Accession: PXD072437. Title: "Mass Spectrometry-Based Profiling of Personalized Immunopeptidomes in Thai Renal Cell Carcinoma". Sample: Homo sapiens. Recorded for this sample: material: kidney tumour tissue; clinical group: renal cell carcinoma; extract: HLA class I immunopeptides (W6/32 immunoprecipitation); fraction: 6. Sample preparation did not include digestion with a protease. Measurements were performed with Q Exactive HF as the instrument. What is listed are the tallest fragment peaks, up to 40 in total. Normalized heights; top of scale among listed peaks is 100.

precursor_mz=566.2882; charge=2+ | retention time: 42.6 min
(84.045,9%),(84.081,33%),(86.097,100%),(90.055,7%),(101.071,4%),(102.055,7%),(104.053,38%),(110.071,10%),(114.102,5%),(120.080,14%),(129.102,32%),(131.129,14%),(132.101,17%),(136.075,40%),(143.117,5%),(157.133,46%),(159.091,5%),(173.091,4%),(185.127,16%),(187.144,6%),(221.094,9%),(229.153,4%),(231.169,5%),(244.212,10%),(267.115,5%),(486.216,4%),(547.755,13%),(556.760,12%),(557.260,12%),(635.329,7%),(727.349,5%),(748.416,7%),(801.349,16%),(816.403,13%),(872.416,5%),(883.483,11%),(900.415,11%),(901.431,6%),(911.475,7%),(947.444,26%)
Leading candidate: ALMYRLYMA (99%)
Calculated mass: 1130.5617 Da | Share of listed intensity explained: 55% | Cleavages seen: 6 of 8 | Neutral mass: 1130.562 Da | Order not shown by the fragments: A1-L2, Y4-R5
Peak annotations: y1 at 90.055, y2 at 221.094, y6 at 816.403, y7 at 947.444, b2 at 185.127, b5 at 635.329, b6 at 748.416, b7 at 911.475, a2 at 157.133, a7 at 883.483, Imm-L/I at 86.097, Imm-M at 104.053, Imm-Y at 136.075